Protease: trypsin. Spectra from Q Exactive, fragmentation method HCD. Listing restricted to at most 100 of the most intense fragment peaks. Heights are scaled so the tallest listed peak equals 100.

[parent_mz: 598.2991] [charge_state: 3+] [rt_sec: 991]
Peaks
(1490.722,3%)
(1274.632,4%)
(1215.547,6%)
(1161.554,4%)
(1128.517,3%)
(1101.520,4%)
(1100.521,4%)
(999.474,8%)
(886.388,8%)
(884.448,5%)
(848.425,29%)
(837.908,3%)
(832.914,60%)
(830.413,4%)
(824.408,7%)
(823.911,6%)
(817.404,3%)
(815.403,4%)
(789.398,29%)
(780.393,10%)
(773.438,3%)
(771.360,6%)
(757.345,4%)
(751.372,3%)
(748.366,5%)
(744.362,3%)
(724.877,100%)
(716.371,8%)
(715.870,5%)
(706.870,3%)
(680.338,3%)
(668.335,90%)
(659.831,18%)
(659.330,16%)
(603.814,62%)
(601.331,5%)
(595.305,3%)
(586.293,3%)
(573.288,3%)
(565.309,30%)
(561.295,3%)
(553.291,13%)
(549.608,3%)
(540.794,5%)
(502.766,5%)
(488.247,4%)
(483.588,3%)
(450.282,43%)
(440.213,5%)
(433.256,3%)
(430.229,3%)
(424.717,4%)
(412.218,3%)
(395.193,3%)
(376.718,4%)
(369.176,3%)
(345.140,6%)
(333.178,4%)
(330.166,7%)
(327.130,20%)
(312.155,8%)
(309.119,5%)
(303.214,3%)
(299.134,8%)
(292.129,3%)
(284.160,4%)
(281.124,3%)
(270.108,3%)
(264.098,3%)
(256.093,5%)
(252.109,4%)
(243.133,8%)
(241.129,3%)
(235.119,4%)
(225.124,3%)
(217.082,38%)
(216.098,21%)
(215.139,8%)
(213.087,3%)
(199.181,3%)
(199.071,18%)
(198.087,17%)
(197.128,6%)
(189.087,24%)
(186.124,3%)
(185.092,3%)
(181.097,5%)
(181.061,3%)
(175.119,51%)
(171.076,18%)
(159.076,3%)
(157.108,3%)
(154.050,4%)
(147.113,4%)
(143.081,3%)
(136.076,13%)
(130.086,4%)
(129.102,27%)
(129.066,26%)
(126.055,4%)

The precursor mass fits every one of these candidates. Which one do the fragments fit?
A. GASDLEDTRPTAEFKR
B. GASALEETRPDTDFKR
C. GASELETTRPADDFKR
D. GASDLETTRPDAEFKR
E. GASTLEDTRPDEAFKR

Answer: C, GASELETTRPADDFKR. A count of matched b and y ions gives 7 for A, 8 for B, 18 for C, 7 for D and 8 for E.

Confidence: 99%
Ions assigned:
- y1 +R, 175.12
- y2 +K, 303.21
- y3 +F, 450.28
- y4 +D, 565.31
- y5 +D, 680.34
- y6 +A, 751.37
- y7 +P, 848.43
- y7++, 424.72
- y8++ +R, 502.77
- y9++ +T, 553.29
- y10++ +T, 603.81
- y11++ +E, 668.34
- y12++ +L, 724.88
- y13++ +E, 789.40
- y14++ +S, 832.91
- b2 +GA, 129.07
- b3 +S, 216.10
- b4 +E, 345.14
- y1-H2O, 157.11
- y3-NH3, 433.26
- y7-H2O, 830.41
- y10-NH3++, 595.31
- y11-H2O++, 659.33
- y12-H2O++, 715.87
- y12-NH3++, 716.37
- y13-H2O++, 780.39
- y14-H2O++, 823.91
- y14-NH3++, 824.41
- b3-H2O, 198.09
- b4-H2O, 327.13
- b5-H2O, 440.21
- AS internal, 159.08
- SE-CO internal, 189.09
- SE-H2O internal, 199.07
- EL-CO internal, 215.14
- SE internal, 217.08
- EL-H2O internal, 225.12
- EL internal, 243.13
- SEL-H2O internal, 312.16
- SEL internal, 330.17
- ETTR internal, 488.25
- y11-H2O++ isotope, 659.83